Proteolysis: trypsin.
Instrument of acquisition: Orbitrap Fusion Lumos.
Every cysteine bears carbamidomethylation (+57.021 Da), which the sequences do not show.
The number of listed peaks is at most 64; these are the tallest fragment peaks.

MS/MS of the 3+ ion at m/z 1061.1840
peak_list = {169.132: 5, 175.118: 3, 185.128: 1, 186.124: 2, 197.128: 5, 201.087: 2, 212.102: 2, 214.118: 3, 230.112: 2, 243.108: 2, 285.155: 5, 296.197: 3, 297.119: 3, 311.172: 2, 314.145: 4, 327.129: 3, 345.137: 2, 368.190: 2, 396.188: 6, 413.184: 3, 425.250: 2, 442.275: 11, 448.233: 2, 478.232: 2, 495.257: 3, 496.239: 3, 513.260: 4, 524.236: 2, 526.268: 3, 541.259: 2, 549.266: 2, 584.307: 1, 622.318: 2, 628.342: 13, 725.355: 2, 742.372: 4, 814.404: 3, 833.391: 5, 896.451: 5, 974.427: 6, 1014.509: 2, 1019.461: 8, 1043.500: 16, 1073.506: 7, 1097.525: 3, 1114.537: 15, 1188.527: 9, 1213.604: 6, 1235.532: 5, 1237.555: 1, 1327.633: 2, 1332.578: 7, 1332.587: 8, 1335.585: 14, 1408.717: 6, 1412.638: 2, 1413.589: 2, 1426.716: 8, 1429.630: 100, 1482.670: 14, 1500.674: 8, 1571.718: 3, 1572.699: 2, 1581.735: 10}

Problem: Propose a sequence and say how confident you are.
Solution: QNAVTDLTAEAVNVAIAAPPSEGEANAELCR
Reliability: 99%

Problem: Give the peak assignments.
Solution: 175.118 -> y1, 185.128 -> AI internal, 186.124 -> VN-28 internal, 201.087 -> AE internal, 214.118 -> VN internal, 243.108 -> b2, 285.155 -> NAV internal, 297.119 -> b3-17, 314.145 -> b3, 396.188 -> b4-17, 448.233 -> y3, 742.372 -> b7, 833.391 -> y7, 896.451 -> b9-18, 1019.461 -> y9, 1043.500 -> b10, 1114.537 -> b11, 1213.604 -> b12, 1235.532 -> y11, 1332.587 -> y12, 1408.717 -> b14-18, 1426.716 -> b14, 1429.630 -> y13, 1482.670 -> y14-18, 1500.674 -> y14, 1571.718 -> y15

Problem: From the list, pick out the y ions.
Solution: y1, y3, y7, y9, y11, y12, y13, y14 and y15.